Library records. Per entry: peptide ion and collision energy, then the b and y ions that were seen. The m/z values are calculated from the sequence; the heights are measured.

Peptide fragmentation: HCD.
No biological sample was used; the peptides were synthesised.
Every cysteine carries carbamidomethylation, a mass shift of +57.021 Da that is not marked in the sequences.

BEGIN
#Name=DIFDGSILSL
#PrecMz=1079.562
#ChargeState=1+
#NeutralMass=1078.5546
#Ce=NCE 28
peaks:
(219.134 16) y(2)
(229.118 45) b(2)
(332.218 20) y(3)
(376.187 52) b(3)
(445.302 9) y(4)
(548.235 62) b(5)
(635.267 96) b(6)
(704.383 23) y(7)
(748.351 100) b(7)
(851.451 75) y(8)
(861.435 51) b(8)
(948.467 26) b(9)
END

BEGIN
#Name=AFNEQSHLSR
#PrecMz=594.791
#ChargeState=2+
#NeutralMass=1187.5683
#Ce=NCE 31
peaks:
(219.113 29) b(2)
(262.151 30) y(2)
(333.156 27) b(3)
(375.235 39) y(3)
(485.739 79) y(8)(2+)
(512.294 23) y(4)
(559.273 40) y(9)(2+)
(599.326 64) y(5)
(727.385 63) y(6)
(856.427 26) y(7)
(970.470 100) y(8)
END

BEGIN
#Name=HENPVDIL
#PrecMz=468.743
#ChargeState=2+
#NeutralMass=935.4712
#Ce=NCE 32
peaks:
(132.102 33) y(1)
(239.606 4) b(4)(2+)
(245.186 14) y(2)
(267.109 23) b(2)
(289.140 4) b(5)(2+)
(346.654 3) b(6)(2+)
(381.152 67) b(3)
(478.204 10) b(4)
(577.273 12) b(5)
(692.300 100) b(6)
(805.384 8) b(7)
END

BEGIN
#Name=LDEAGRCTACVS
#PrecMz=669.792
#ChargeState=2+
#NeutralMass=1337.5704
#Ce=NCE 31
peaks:
(106.050 11) y(1)
(205.118 44) y(2)
(229.118 56) b(2)
(358.161 21) b(3)
(365.149 20) y(3)
(429.198 10) b(4)
(452.203 14) b(8)(2+)
(486.219 3) b(5)
(487.722 18) b(9)(2+)
(567.737 21) b(10)(2+)
(642.321 11) b(6)
(802.351 6) b(7)
(853.365 5) y(7)
(903.399 18) b(8)
(910.387 27) y(8)
(974.436 100) b(9)
(981.424 19) y(9)
(1110.467 18) y(10)
(1134.467 83) b(10)
(1225.494 12) y(11)
END

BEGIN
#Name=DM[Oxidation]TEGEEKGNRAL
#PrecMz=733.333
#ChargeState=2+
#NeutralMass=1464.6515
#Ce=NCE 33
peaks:
(132.102 2) y(1)
(203.139 2) y(2)
(263.070 79) b(2)
(329.703 2) y(6)(2+)
(359.240 9) y(3)
(364.117 28) b(3)
(394.225 4) y(7)(2+)
(458.746 3) y(8)(2+)
(473.283 13) y(4)
(487.257 38) y(9)(2+)
(493.160 10) b(4)
(530.305 96) y(5)
(550.181 2) b(5)
(551.778 29) y(10)(2+)
(602.302 87) y(11)(2+)
(632.267 16) b(11)(2+)
(658.399 63) y(6)
(667.786 14) b(12)(2+)
(675.820 49) y(12)(2+)
(679.224 6) b(6)
(787.442 54) y(7)
(808.267 3) b(7)
(916.485 20) y(8)
(973.506 100) y(9)
(1102.549 36) y(10)
(1203.596 37) y(11)
END

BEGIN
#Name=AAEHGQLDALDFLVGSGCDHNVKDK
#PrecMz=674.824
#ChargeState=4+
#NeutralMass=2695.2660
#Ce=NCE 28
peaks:
(147.113 12) y(1)
(262.140 7) y(2)
(390.235 5) y(3)
(411.691 7) b(8)(2+)
(447.209 13) b(9)(2+)
(503.751 6) b(10)(2+)
(536.746 10) y(9)(2+)
(561.265 28) b(11)(2+)
(580.262 11) y(10)(2+)
(594.263 13) b(6)
(603.346 4) y(5)
(608.772 88) y(11)(2+)
(634.799 11) b(12)(2+)
(658.307 100) y(12)(2+)
(707.347 8) b(7)
(714.849 38) y(13)(2+)
(740.405 10) y(6)
(788.383 24) y(14)(2+)
(822.374 15) b(8)
(841.413 3) b(17)(2+)
(845.896 28) y(15)(2+)
(893.411 39) b(9)
(902.438 4) y(16)(2+)
(1006.495 8) b(10)
(1072.484 3) y(9)
(1121.522 27) b(11)
(1216.537 9) y(11)
(1268.591 14) b(12)
END

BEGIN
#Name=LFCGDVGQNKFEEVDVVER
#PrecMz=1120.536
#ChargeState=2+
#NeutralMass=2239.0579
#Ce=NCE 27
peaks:
(175.119 32) y(1)
(261.160 12) b(2)
(304.162 18) y(2)
(403.230 28) y(3)
(421.190 16) b(3)
(502.298 55) y(4)
(593.239 31) b(5)
(617.325 32) y(5)
(692.307 17) b(6)
(716.394 30) y(6)
(774.886 20) y(13)(2+)
(824.420 81) y(14)(2+)
(845.436 32) y(7)
(877.387 12) b(8)
(881.934 12) y(15)(2+)
(910.445 31) y(16)(2+)
(974.479 25) y(8)
(990.460 100) y(17)(2+)
(1063.994 23) y(18)(2+)
(1121.547 67) y(9)
(1249.642 20) y(10)
(1266.594 13) b(11)
(1363.685 38) y(11)
(1395.636 8) b(12)
(1491.744 15) y(12)
(1548.765 67) y(13)
(1647.834 19) y(14)
(1738.774 16) b(15)
(1819.882 11) y(16)
(1837.843 7) b(16)
END